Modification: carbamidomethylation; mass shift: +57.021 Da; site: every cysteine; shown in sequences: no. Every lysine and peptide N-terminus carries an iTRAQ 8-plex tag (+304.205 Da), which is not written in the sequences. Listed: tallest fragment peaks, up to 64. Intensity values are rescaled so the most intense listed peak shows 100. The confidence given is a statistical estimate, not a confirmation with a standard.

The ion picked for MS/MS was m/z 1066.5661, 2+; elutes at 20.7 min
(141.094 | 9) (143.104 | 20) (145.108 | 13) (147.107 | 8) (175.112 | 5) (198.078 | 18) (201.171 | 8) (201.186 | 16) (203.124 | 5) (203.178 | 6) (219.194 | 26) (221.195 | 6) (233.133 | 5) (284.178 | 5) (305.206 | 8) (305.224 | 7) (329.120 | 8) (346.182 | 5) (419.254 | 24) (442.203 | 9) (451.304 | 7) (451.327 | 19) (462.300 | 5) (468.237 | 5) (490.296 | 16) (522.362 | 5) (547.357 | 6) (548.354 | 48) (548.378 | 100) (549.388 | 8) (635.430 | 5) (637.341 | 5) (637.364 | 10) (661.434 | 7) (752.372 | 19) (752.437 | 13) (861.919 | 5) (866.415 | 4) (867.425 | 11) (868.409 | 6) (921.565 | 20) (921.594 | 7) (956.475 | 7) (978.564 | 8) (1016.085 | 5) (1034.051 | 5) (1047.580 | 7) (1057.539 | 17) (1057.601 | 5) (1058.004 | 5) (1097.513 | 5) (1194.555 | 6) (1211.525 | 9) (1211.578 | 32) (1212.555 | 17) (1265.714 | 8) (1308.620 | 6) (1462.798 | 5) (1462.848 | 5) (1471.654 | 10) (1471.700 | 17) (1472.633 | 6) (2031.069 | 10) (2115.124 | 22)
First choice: NAFDDETNPYLPK
Confidence in the match: 99%
PTMs: only the fixed ones
Molecular formula: C82[13C]14H146N22[15N]2O30
Calculated mass: 2131.1047 Da
Error: +6.1 ppm
Matched intensity: 34%
Bonds covered: 10 of 12
Residues the ladder does not order: E6-T7
Ions assigned: 419.254: b1, 451.327: y1, 462.300: a2, 490.296: b2, 548.378: y2, 637.364: b3, 867.425: b5, 921.565: y5, 1057.539: precursor-H2O^2, 1097.513: b7, 1211.525: b8, 1265.714: y8, 1308.620: b9, 1471.654: b10

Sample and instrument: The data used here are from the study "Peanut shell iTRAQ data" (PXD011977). In terms of species, the sample is from Arachis hypogaea. Conditions of this sample: run type: fraction series; material: shell; extract: high-pH reversed-phase peptide fraction; itraq channels: mixed treatment conditions. Proteolytic enzyme: trypsin. Measured on TripleTOF 5600.